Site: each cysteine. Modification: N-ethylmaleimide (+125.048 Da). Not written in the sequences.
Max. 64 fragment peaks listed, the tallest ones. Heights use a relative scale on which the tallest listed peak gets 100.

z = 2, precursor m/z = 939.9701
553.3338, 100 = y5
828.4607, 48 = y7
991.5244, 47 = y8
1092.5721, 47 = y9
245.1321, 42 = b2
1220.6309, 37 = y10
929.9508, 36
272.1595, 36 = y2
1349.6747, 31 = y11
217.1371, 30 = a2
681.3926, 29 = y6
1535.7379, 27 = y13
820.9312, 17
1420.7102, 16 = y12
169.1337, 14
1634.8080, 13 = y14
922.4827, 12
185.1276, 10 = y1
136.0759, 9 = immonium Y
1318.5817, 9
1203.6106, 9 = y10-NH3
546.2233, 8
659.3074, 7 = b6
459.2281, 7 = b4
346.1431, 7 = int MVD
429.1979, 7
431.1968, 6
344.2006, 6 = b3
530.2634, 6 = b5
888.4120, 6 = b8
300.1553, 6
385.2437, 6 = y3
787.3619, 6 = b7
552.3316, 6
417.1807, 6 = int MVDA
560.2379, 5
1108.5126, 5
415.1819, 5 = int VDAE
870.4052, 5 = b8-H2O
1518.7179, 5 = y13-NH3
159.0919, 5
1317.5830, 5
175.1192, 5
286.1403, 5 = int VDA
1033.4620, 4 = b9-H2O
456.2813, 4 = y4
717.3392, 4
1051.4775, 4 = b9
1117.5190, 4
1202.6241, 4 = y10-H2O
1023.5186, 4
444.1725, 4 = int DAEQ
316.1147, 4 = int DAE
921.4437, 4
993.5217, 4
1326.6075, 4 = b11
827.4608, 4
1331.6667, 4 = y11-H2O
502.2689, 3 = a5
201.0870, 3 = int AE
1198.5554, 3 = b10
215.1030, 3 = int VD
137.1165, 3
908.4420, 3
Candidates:
* IMVDAEQTYFQPAISR(+10.01), 0.99
Molecular formula: C77[13C]6H129N17[15N]4O26S | Calculated monoisotopic mass: 1877.9221 Da | Share of listed intensity explained: 79% | Bonds covered: 14 of 15 | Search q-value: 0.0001

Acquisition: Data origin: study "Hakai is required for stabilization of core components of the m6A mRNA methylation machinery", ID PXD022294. Source species: Drosophila melanogaster. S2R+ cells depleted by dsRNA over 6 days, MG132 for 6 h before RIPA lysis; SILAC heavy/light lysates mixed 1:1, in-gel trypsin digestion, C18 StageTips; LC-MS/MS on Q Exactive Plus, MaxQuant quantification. Experimental condition: strain: S2R+; material: cells; silac mix: Hakai knockdown (heavy) vs lacZ control knockdown (light), forward. The digesting enzyme was trypsin. MS/MS on Q Exactive Plus, fragmentation by HCD.